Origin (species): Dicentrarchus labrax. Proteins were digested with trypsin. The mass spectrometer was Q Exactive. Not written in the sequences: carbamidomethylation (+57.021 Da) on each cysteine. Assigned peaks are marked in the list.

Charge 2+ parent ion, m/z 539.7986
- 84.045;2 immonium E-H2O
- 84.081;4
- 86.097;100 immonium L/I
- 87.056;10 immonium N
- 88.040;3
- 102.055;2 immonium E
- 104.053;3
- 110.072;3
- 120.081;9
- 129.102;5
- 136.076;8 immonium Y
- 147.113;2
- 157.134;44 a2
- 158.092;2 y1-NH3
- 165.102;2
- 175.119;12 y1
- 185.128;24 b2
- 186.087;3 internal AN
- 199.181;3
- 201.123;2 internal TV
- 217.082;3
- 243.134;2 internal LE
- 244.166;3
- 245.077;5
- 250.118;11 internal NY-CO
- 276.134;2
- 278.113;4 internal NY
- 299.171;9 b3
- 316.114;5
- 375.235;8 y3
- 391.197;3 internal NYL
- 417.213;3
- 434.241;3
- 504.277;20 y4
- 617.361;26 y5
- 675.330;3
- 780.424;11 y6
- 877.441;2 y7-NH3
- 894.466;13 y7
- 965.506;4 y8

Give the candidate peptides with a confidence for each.
LANYLETVR
Estimated confidence: 99%
Runners-up: none

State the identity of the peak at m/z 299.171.
Peak at m/z 299.171, assigned b3: the first 3 residues (LAN), charge 1+.

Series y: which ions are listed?
y1, y3, y4, y5, y6, y7 and y8.

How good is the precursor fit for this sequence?
The calculated value is m/z 539.7982, and the resulting error is +0.7 ppm.